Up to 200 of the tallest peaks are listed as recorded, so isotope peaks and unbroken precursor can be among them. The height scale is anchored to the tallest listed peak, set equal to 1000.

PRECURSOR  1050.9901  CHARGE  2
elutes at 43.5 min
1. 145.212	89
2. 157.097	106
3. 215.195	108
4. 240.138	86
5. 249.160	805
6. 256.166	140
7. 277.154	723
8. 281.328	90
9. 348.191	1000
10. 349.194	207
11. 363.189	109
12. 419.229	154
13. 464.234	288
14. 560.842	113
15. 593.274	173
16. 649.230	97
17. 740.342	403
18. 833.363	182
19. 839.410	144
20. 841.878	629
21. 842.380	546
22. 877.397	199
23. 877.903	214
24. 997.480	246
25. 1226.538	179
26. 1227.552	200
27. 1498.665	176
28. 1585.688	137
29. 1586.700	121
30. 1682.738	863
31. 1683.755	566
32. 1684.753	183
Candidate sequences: {"YIAAPSGSQNDSAVFETSEK": "99%"}
Elemental formula: C90H137N23O35
Calculated monoisotopic mass: 2099.9647 Da
Precursor error: +0.4 ppm
Matched intensity: 90%
Bonds covered: 12 of 19
Protein: MGS-like domain-containing protein (ASPBRDRAFT_44222, A0A1L9UI06)
Protein positions: 561-580
Residues whose order the peaks leave open: Y1-I2, G7-Q9, N10-D11, S12-A13, S18-K20
Ion assignments: 363.189: y3; 464.234: y4; 593.274: y5; 740.342: y6; 839.410: y7; 997.480: y9; 1226.538: y11; 1498.665: y14; 1585.688: y15; 1682.738: y16; 841.878: y16++; 877.397: y17++; 277.154: b2; 348.191: b3; 419.229: b4; 833.363: y16-NH3++; 249.160: a2; 256.166: int. IAA; 349.194: b3 iso1; 842.380: y16++ iso1; 877.903: y17++ iso1; 1586.700: y15 iso1; 1683.755: y16 iso1; 1684.753: y16 iso2

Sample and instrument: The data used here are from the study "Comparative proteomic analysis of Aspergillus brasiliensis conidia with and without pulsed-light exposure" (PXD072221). The sample material stems from Aspergillus brasiliensis CBS 101740. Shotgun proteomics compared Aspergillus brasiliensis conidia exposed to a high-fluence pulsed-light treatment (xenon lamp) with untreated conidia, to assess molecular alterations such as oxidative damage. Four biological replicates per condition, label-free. Conditions of this sample: strain: CBS 101740; material: conidia; treatment: pulsed light; dose: 1.24 J/cm2. Proteins were cut into peptides with trypsin. Mass spectrometer used: Q Exactive HF.